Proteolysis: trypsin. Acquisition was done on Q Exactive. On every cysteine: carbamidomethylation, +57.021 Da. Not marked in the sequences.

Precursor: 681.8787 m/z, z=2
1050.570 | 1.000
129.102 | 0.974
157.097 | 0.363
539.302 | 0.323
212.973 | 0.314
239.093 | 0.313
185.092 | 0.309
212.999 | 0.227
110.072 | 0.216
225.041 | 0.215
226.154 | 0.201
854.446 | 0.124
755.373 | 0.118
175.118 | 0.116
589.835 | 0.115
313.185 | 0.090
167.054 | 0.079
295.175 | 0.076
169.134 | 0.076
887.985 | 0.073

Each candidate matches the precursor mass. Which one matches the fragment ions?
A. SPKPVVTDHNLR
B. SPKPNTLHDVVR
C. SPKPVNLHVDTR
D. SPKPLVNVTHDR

A, SPKPVVTDHNLR. The counts of b and y ions that match are 8 for A, 5 for B, 6 for C and 5 for D.

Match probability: 0.99
Marked peaks:
1050.57  y9
157.10  a2
539.30  y4
185.09  b2
110.07  immonium H
226.15  internal PK
854.45  y7
755.37  y6
175.12  y1
589.84  y10++
313.19  b3
295.18  b3-H2O